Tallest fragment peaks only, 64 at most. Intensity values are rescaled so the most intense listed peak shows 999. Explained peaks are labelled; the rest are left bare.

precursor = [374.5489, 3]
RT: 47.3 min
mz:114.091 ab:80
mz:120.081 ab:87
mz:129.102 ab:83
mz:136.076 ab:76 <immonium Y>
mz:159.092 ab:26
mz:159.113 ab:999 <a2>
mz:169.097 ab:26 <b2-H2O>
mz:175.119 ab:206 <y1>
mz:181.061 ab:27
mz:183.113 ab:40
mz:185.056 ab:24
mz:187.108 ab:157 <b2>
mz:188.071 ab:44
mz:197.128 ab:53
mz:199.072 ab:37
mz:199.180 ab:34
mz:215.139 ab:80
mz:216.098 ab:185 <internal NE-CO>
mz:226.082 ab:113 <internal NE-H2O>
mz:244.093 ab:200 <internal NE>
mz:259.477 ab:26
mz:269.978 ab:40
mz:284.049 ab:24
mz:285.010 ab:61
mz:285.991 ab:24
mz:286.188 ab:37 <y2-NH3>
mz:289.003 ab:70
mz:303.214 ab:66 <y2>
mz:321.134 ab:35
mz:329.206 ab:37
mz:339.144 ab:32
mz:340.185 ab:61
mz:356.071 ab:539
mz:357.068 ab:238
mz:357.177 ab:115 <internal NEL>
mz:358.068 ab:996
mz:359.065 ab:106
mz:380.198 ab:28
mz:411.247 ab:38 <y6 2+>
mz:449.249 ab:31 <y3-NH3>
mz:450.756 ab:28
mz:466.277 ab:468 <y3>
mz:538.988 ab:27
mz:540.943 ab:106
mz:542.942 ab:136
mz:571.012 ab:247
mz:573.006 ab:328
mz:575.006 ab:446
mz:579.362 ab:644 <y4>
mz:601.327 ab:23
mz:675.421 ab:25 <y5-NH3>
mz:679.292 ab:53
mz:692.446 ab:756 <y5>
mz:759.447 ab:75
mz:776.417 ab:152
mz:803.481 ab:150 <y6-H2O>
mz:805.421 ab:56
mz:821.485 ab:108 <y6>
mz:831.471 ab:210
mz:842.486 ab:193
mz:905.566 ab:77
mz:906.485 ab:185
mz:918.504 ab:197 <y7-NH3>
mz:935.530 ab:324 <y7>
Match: SVNELIYKR [very high]
Monoisotopic mass: 1120.6241 Da
Share of listed intensity explained: 48%
Bond coverage: 7 of 8
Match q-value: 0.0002
Protein: Large ribosomal subunit protein uL30 (RPL7, P18124)
Location: 149-157
Precursor neutral mass: 1120.625 Da
Order not shown by the fragments: S1-V2

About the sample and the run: The origin of the sample is Homo sapiens. Conditions of this sample: material: primary tumor tissue (colon); clinical group: colorectal adenocarcinoma; extract: HLA class I peptides (W6/32 immunoprecipitation). Digestion: none; peptides measured without protease treatment. Run on Orbitrap Ascend.